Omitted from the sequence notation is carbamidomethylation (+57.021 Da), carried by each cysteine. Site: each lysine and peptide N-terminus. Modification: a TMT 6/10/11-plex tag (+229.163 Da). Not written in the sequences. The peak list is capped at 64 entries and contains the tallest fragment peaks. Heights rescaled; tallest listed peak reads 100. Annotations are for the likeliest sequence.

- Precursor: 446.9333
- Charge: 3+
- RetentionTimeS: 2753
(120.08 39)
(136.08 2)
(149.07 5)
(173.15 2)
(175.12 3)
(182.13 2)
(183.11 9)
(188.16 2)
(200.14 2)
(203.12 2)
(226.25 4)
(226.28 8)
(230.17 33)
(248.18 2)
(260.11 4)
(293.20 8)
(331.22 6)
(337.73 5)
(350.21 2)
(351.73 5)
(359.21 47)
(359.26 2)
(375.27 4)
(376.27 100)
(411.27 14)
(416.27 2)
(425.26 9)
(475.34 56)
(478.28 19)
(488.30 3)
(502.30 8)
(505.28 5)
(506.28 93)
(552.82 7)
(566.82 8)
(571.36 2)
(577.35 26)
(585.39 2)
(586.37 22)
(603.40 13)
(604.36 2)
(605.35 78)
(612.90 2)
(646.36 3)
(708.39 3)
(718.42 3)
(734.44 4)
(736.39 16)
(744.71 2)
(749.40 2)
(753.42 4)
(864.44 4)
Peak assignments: 120.08 F immonium, 230.17 cleaved tag, 260.11 int MQ, 331.22 a1, 359.21 b1, 376.27 y1, 475.34 y2, 478.28 a2, 506.28 b2, 577.35 a3, 585.39 y3-H2O, 586.37 y3-NH3, 603.40 y3, 605.35 b3, 708.39 a4, 734.44 y4, 736.39 b4, 864.44 b5
Likeliest peptide: EFVMQVK
Certainty: 99%
Formula: C56[13C]8H105N11[15N]2O15S
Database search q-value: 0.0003
Precursor neutral mass: 1337.778 Da

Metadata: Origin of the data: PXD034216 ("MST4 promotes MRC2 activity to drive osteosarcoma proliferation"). The sample analysed here came from Homo sapiens. Conditions of this sample: strain: SaOS-2; material: osteosarcoma cells; tmt mix: MST4 overexpression and empty vector control, three replicates each. Protein cleavage by trypsin. Instrument: Orbitrap Fusion; fragmentation: HCD.